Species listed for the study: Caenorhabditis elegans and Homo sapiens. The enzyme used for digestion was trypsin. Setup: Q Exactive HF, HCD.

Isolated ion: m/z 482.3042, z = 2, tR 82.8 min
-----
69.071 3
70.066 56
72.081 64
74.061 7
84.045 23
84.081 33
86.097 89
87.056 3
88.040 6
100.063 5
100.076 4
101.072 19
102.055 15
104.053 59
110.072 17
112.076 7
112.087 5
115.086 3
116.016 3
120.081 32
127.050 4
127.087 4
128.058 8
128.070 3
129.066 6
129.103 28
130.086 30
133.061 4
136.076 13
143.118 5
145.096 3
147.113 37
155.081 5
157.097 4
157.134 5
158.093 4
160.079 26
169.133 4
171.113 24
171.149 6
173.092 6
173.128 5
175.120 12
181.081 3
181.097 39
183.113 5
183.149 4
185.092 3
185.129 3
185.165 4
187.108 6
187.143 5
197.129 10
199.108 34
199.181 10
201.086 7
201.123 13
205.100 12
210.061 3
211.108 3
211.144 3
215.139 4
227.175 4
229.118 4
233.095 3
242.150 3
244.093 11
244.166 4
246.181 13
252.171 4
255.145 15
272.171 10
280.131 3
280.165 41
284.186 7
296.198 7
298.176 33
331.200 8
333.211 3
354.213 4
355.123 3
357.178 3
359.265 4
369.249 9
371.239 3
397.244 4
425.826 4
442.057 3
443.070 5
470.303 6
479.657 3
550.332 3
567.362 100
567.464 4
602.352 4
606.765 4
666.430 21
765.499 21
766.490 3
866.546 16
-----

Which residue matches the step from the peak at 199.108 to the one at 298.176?
The spacing of 99.068 matches valine (V), whose residue mass is 99.068.

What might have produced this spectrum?
1. PTVVPVVPR [99%]

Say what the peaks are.
mz,ion
70.066,Imm-P
72.081,Imm-V
74.061,Imm-T
112.087,Imm-R-NH3
158.093,y1-NH3
169.133,internal-VP-CO
171.113,a2
173.128,internal-TV-CO
175.120,y1
181.097,b2-H2O
183.113,internal-TV-H2O
197.129,internal-VP
199.108,b2
201.123,internal-TV
255.145,y2-NH3
272.171,y2
280.165,b3-H2O
284.186,y5++
296.198,internal-VVP
298.176,b3
354.213,y3-NH3
369.249,a4
371.239,y3
397.244,b4
550.332,y5-NH3
567.362,y5
666.430,y6
765.499,y7
866.546,y8

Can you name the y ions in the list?
y1, y2, y3, y5, y6, y7 and y8.

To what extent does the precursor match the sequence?
The calculated m/z equals 482.3029; accordingly, the error equals +2.6 ppm.

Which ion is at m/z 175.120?
The ion y1 gives the peak at m/z 175.120; it corresponds to the last residue (R), charge 1+.